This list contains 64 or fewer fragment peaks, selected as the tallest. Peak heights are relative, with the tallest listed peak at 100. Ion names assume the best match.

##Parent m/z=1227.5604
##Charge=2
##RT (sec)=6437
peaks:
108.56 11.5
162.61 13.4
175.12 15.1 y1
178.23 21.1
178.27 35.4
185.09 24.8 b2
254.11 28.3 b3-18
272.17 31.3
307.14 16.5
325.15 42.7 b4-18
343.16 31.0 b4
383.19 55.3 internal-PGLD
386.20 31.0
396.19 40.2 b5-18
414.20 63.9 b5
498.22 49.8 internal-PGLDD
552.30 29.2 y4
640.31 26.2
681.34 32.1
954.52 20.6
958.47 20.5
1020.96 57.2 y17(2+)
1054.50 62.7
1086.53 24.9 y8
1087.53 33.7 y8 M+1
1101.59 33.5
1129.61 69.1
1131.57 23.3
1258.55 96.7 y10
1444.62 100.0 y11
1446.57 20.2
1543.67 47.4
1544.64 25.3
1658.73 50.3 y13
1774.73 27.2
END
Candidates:
- SPSAAPGLDDVWGDEFEELYTR: 90%
Mods: none
Calculated mass: 2453.1023 Da
Precursor mass error: +1.6 ppm
Bonds covered: 9 of 21
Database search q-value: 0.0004
Measured neutral mass: 2453.106 Da
Cleavage: one end was not made by the enzyme

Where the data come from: Sample conditions: organism: Saccharomyces cerevisiae. Digestion enzyme: trypsin. The fragments were produced by HCD.